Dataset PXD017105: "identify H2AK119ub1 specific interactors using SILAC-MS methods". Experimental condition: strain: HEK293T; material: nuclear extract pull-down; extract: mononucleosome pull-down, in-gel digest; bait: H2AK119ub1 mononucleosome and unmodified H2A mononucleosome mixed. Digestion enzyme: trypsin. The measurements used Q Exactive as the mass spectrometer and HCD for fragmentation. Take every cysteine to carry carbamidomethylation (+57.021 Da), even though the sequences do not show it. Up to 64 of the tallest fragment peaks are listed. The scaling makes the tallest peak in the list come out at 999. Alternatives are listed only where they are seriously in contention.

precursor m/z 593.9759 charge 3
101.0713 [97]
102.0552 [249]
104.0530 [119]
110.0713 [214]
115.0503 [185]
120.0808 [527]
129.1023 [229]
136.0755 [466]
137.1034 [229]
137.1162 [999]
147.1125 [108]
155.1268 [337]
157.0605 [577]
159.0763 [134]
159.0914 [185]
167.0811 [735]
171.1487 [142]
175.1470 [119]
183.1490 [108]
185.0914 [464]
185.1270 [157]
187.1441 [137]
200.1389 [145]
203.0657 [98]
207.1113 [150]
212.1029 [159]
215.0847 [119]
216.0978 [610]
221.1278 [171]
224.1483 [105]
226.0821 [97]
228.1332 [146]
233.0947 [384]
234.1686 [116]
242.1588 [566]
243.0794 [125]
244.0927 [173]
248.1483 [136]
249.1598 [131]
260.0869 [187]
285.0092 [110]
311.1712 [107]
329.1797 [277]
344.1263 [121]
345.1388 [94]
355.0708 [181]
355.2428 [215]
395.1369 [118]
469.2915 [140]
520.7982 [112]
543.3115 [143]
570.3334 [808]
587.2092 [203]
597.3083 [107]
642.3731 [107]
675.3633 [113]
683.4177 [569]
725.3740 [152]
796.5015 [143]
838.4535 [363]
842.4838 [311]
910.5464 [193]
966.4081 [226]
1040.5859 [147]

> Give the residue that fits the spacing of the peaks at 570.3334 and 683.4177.
Here the gap is 113.0843, a match for leucine or isoleucine (L/I) with its residue mass of 113.0841.

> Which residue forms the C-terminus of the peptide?
K, that is, lysine.

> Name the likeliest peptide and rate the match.
1. EMTNEEK[Label:13C(6)15N(2)]NIITNLSK[Label:13C(6)15N(2)] | very strong, 99%

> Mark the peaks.
a1+: 102.06
immonium M: 104.05
y1-H2O+: 137.12
y1+: 155.13
y2-H2O+: 224.15
a2+: 233.09
y2+: 242.16
b2-H2O+: 243.08
int. ITN-H2O: 311.17
int. ITN: 329.18
b3-H2O+: 344.13
int. TNE: 345.14
y3+: 355.24
y5+: 570.33
b5-H2O+: 587.21
y6+: 683.42
y7+: 796.50
y8+: 910.55
b8-H2O+: 966.41

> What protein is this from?
DNA topoisomerase 1 (TOP1, P11387), residues 285 to 299.

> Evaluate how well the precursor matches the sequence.
The m/z should be 593.9758 in theory, so the error is +0.2 ppm.